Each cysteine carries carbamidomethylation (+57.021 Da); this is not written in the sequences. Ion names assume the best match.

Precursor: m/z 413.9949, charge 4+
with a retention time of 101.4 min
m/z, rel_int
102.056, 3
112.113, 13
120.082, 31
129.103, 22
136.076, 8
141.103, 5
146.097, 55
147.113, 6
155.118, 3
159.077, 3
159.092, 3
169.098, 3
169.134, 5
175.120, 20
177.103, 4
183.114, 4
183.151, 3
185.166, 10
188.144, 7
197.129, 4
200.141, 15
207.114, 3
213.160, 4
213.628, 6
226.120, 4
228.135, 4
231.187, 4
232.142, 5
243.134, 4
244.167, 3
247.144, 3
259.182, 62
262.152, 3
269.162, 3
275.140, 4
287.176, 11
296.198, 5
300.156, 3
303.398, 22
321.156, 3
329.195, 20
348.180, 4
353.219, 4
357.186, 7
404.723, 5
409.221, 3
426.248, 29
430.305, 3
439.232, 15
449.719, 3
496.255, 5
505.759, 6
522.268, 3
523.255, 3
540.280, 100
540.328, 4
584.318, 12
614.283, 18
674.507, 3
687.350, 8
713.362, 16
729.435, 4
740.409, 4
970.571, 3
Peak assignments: 120.082 (imm. F), 426.248 (y4+), 175.120 (y1+), 329.195 (y3+), 200.141 (b2+), 584.318 (y6+), 213.628 (y4++), 232.142 (y2+), 296.198 (PVV internal), 740.409 (y8+), 729.435 (b7+), 228.135 (AGV internal), 183.114 (b2-NH3+), 409.221 (y4-NH3+), 970.571 (b10+)
Suggested sequence: AKPVVSFIAGVSAPPGR
Assignment confidence: confident
Molecular formula: C76H125N21O20; Monoisotopic mass: 1651.9410 Da; Error: +5.7 ppm; Organism: Drosophila melanogaster; Observed mass: 1651.950 Da; Order not fixed by the main ion series: A1-K2, P3-F7, I8-A9, S12-A13

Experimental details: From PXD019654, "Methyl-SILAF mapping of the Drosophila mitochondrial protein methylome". Source organism: Drosophila melanogaster. Proteins were proteolysed with trypsin. These are HCD spectra.